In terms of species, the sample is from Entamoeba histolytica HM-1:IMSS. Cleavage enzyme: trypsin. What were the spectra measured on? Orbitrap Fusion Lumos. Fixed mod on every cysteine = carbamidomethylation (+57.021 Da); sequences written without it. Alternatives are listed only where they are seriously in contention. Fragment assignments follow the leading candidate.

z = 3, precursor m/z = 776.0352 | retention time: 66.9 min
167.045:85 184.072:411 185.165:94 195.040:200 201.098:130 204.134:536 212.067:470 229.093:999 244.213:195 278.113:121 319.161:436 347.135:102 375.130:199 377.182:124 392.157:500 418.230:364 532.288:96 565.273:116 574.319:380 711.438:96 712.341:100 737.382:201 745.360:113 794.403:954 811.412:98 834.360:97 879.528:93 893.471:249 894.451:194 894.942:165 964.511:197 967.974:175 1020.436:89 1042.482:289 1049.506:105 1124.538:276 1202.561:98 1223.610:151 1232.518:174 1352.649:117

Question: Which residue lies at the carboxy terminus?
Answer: K (lysine).

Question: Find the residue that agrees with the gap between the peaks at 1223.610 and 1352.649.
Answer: Gap: 129.039 | Match: glutamate (E) | Residue mass: 129.043

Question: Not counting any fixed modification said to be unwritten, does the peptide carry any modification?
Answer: Modifications to report: none.

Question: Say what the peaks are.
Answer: y_2 +GK (204.134), y_3 +D (319.161), y_4 +V (418.230), y_6 +GV (574.319), y_7 +Y (737.382), y_8 +G (794.403), y_9 +V (893.471), y_10 +A (964.511), y_11 +C (1124.538), y_12 +V (1223.610), y_13 +E (1352.649), y_14^2 +H (745.360), y_18^2 (967.974), y_19^2 +Y (1049.506), b_2 +NN (229.093), b_3 +Y (392.157), b_10 (1202.561), b_2-NH3 (212.067), b_3-NH3 (375.130), a_2 (201.098), internal NY (278.113), internal VGYG (377.182)

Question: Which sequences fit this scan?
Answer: NNYFALNHEVCAVGYGVVDGK, almost certain